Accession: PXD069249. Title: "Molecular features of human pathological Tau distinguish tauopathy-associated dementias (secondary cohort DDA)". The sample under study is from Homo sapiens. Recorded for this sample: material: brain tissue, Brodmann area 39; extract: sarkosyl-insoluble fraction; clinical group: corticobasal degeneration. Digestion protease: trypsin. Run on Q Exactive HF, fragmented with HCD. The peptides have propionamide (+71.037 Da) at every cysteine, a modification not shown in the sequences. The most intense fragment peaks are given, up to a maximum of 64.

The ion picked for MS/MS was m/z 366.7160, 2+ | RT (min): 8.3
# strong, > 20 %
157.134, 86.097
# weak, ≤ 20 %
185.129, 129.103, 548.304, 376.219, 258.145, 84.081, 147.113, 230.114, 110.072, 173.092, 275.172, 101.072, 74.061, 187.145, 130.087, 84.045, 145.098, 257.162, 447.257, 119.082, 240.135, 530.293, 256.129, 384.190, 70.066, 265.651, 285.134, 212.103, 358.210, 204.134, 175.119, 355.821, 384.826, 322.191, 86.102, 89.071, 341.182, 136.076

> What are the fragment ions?
ion	m/z
y1	147.11
y3	275.17
y4	376.22
y5	447.26
y6	548.30
b2	185.13
y1-H2O	129.10
y1-NH3	130.09
y3-H2O	257.16
y3-NH3	258.15
y4-H2O	358.21
y6-H2O	530.29
y6-H2O 2+	265.65
a2	157.13
int. AT-CO	145.10
int. AT	173.09
int. ATG-H2O	212.10
int. ATG	230.11
imm(T)	74.06
imm(K-NH3)	84.08
imm(L/I)	86.10

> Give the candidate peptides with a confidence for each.
LATATGAK
How sure: 99%
Not ruled out: -

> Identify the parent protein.
WD repeat-containing protein 11 (WDR11, Q9BZH6), residues 215 to 222.

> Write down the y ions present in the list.
y1, y3, y4, y5 and y6.

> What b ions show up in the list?
b2.